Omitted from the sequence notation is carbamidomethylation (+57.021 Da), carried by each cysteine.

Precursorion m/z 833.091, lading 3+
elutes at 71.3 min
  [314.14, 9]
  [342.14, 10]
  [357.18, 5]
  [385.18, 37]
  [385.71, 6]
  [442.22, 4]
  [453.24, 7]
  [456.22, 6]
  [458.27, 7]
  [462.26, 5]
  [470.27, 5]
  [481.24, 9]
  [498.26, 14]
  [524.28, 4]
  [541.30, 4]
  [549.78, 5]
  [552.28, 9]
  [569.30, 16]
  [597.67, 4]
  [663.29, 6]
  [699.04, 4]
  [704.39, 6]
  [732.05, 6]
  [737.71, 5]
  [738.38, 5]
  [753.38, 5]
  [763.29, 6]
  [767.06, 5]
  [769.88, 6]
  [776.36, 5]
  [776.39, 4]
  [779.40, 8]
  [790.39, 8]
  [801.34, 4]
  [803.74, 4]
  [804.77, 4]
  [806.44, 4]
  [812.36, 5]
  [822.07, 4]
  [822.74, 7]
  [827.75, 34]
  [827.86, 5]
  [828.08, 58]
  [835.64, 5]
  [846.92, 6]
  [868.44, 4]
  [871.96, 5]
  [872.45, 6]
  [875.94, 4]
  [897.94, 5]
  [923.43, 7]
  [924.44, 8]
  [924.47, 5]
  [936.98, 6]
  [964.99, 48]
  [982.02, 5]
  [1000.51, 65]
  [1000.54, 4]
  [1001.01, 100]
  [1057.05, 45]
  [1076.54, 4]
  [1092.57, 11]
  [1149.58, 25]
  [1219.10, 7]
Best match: AQNAIAGEGMGISHELITLEISSR (fairly high, 90%)
Modified residues: none | Share of listed intensity explained: 57% | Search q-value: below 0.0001 | Protein: Interferon-induced GTP-binding protein Mx1 (MX1, P20591) | Residues: 146-169 | Precursor neutral mass: 2496.251 Da
Fragment assignments:
  [314.14, 9] [b3]
  [342.14, 10] [unassigned]
  [357.18, 5] [unassigned]
  [385.18, 37] [b4]
  [385.71, 6] [unassigned]
  [442.22, 4] [unassigned]
  [453.24, 7] [unassigned]
  [456.22, 6] [unassigned]
  [458.27, 7] [unassigned]
  [462.26, 5] [unassigned]
  [470.27, 5] [a5]
  [481.24, 9] [b5-NH3]
  [498.26, 14] [b5]
  [524.28, 4] [unassigned]
  [541.30, 4] [a6]
  [549.78, 5] [unassigned]
  [552.28, 9] [b6-NH3]
  [569.30, 16] [b6]
  [597.67, 4] [unassigned]
  [663.29, 6] [unassigned]
  [699.04, 4] [unassigned]
  [704.39, 6] [y6]
  [732.05, 6] [unassigned]
  [737.71, 5] [unassigned]
  [738.38, 5] [unassigned]
  [753.38, 5] [unassigned]
  [763.29, 6] [unassigned]
  [767.06, 5] [unassigned]
  [769.88, 6] [unassigned]
  [776.36, 5] [unassigned]
  [776.39, 4] [unassigned]
  [779.40, 8] [unassigned]
  [790.39, 8] [b16^2+]
  [801.34, 4] [unassigned]
  [803.74, 4] [unassigned]
  [804.77, 4] [unassigned]
  [806.44, 4] [unassigned]
  [812.36, 5] [unassigned]
  [822.07, 4] [unassigned]
  [822.74, 7] [unassigned]
  [827.75, 34] [unassigned]
  [827.86, 5] [unassigned]
  [828.08, 58] [unassigned]
  [835.64, 5] [unassigned]
  [846.92, 6] [b17^2+]
  [868.44, 4] [unassigned]
  [871.96, 5] [y16^2+]
  [872.45, 6] [unassigned]
  [875.94, 4] [unassigned]
  [897.94, 5] [unassigned]
  [923.43, 7] [unassigned]
  [924.44, 8] [unassigned]
  [924.47, 5] [unassigned]
  [936.98, 6] [unassigned]
  [964.99, 48] [y18^2+]
  [982.02, 5] [unassigned]
  [1000.51, 65] [y19^2+]
  [1000.54, 4] [unassigned]
  [1001.01, 100] [y19^2+ isotope]
  [1057.05, 45] [y20^2+]
  [1076.54, 4] [unassigned]
  [1092.57, 11] [y21^2+]
  [1149.58, 25] [y22^2+]
  [1219.10, 7] [unassigned]

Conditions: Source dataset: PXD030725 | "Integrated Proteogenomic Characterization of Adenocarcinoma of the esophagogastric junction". Sample species: Homo sapiens. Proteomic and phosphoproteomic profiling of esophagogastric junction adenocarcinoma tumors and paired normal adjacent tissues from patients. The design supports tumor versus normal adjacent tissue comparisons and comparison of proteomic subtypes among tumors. The sample: material: esophagogastric junction tissue. Digestion: trypsin. Spectrometer: autoflex.